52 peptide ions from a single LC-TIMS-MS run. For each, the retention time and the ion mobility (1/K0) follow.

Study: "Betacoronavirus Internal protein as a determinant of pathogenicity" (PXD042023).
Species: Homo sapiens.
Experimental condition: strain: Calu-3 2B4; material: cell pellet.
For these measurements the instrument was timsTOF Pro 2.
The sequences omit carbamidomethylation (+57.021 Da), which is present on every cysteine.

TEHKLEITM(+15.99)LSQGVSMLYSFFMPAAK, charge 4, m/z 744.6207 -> 1/K0 0.971, RT 54.1 min
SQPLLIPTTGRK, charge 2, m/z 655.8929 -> 1/K0 0.964, RT 23.7 min
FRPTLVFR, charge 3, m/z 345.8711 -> 1/K0 0.706, RT 30.2 min
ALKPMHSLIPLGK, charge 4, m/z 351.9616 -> 1/K0 0.743, RT 28.9 min
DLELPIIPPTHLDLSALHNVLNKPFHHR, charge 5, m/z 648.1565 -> 1/K0 0.926, RT 48.7 min
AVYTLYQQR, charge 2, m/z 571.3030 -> 1/K0 0.914, RT 25.0 min
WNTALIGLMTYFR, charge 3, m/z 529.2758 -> 1/K0 0.865, RT 54.1 min
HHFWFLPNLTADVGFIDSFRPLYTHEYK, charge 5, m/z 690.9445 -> 1/K0 0.933, RT 51.9 min
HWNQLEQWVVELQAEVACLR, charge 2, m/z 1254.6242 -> 1/K0 1.331, RT 50.7 min
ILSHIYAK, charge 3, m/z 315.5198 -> 1/K0 0.726, RT 15.4 min
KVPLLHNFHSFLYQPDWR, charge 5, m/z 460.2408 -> 1/K0 0.827, RT 39.8 min
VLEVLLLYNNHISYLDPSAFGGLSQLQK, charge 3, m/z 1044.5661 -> 1/K0 1.284, RT 53.7 min
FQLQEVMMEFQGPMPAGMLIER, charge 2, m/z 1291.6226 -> 1/K0 1.347, RT 55.1 min
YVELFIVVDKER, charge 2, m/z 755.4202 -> 1/K0 1.088, RT 40.8 min
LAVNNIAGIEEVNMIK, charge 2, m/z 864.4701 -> 1/K0 1.112, RT 44.0 min
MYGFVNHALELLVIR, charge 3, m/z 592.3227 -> 1/K0 0.868, RT 50.7 min
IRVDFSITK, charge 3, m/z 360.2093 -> 1/K0 0.725, RT 30.1 min
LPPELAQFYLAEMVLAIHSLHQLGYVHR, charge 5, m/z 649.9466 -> 1/K0 0.908, RT 56.1 min
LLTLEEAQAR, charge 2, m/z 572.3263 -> 1/K0 0.890, RT 32.6 min
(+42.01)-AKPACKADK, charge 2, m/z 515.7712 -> 1/K0 0.869, RT 13.6 min
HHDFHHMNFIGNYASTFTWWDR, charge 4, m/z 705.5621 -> 1/K0 0.994, RT 43.2 min
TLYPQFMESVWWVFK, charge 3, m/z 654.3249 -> 1/K0 0.929, RT 57.1 min
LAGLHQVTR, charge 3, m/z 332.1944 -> 1/K0 0.705, RT 14.2 min
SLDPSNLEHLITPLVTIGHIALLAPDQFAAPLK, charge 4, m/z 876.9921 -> 1/K0 0.958, RT 58.4 min
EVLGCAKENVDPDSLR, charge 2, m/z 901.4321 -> 1/K0 1.097, RT 35.7 min
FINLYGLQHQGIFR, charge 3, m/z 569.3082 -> 1/K0 0.875, RT 42.7 min
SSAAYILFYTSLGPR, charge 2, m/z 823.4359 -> 1/K0 1.152, RT 48.1 min
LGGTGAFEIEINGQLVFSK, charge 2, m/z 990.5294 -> 1/K0 1.181, RT 48.6 min
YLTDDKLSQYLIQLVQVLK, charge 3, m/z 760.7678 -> 1/K0 0.926, RT 57.4 min
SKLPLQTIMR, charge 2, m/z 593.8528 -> 1/K0 0.939, RT 29.7 min
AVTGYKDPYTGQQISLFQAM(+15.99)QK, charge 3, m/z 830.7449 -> 1/K0 1.095, RT 37.7 min
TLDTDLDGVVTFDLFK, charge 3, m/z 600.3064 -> 1/K0 0.895, RT 53.5 min
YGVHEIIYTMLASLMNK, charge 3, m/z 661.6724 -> 1/K0 0.927, RT 55.8 min
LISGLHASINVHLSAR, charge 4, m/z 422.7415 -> 1/K0 0.839, RT 32.3 min
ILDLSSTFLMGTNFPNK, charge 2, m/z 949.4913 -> 1/K0 1.255, RT 50.9 min
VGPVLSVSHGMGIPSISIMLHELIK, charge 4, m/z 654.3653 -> 1/K0 0.974, RT 53.0 min
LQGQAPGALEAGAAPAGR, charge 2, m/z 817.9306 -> 1/K0 1.040, RT 24.8 min
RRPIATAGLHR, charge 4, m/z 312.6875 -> 1/K0 0.684, RT 7.4 min
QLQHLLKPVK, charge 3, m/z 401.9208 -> 1/K0 0.763, RT 15.3 min
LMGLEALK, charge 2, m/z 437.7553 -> 1/K0 0.808, RT 36.1 min
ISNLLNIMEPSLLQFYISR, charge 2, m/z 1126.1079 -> 1/K0 1.292, RT 57.0 min
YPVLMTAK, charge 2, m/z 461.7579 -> 1/K0 0.818, RT 32.3 min
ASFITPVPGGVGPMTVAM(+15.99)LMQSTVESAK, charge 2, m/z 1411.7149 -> 1/K0 1.466, RT 55.4 min
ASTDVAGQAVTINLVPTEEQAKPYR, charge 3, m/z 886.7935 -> 1/K0 1.108, RT 38.7 min
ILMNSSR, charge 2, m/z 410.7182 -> 1/K0 0.769, RT 12.9 min
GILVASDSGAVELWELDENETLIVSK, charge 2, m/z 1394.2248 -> 1/K0 1.422, RT 53.1 min
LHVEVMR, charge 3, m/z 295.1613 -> 1/K0 0.694, RT 17.7 min
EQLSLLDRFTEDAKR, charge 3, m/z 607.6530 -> 1/K0 0.847, RT 36.9 min
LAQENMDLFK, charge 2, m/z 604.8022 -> 1/K0 0.953, RT 34.5 min
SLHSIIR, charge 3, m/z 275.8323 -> 1/K0 0.672, RT 13.7 min
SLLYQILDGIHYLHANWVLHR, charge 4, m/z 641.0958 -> 1/K0 0.894, RT 52.3 min
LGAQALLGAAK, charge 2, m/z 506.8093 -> 1/K0 0.836, RT 30.9 min